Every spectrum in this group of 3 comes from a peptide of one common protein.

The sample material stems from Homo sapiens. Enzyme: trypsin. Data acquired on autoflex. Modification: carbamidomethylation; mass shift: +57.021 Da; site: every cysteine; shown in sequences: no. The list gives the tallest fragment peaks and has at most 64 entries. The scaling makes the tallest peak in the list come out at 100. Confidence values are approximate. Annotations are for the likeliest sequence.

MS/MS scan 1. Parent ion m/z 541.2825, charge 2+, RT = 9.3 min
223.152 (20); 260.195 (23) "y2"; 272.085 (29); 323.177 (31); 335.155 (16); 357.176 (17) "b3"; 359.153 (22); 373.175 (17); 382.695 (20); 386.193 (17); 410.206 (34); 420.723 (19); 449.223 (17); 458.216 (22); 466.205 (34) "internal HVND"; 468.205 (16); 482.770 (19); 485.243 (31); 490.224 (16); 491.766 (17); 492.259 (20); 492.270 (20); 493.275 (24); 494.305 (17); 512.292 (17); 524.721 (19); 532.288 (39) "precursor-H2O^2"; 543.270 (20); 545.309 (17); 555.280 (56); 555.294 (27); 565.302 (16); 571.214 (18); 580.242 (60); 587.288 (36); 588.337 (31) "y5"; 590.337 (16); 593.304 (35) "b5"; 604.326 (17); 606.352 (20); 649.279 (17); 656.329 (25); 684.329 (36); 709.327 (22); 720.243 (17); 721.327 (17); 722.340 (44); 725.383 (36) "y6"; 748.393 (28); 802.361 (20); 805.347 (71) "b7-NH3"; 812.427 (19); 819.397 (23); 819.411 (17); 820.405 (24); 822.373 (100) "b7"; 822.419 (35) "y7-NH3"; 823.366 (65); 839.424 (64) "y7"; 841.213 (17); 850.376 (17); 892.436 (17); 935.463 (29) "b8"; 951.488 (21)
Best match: LENHVNDIK - confident, 98%

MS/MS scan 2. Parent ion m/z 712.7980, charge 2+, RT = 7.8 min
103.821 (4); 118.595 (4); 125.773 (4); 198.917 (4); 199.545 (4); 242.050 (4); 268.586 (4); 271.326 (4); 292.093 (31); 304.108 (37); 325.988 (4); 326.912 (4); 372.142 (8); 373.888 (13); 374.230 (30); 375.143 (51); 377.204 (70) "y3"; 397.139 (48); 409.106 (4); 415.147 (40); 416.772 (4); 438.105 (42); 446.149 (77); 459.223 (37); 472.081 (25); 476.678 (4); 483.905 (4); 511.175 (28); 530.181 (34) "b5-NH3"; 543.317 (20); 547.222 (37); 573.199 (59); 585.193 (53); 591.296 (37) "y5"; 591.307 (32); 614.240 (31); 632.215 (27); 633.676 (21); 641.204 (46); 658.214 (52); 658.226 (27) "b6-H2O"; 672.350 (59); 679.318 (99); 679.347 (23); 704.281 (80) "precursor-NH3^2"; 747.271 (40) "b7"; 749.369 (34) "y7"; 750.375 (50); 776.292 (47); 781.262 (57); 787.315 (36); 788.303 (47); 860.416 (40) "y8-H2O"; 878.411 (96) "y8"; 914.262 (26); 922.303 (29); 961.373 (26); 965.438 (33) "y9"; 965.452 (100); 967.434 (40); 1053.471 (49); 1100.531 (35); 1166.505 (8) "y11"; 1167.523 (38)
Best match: EENSSEASDVETK - confident, 99%

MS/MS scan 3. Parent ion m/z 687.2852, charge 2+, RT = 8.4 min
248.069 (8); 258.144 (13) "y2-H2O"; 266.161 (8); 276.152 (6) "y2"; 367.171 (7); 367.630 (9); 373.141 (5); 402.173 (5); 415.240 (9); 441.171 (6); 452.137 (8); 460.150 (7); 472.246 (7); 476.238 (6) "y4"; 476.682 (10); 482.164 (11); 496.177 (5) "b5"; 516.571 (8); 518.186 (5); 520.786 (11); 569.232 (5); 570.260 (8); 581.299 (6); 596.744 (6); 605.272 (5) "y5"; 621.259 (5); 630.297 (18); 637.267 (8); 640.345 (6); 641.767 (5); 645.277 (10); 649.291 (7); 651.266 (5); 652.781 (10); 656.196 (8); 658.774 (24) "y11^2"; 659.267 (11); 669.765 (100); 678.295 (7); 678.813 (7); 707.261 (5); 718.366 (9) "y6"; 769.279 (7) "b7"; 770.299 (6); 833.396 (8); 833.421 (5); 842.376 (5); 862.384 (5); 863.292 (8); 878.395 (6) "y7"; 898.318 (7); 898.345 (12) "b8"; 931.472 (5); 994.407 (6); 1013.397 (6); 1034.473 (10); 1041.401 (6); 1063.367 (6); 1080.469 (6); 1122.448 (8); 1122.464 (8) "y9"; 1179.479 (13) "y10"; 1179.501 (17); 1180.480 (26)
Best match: GHGEDCIEAEEK - confident, 99%

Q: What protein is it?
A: Nesprin-2 (SYNE2, Q8WXH0).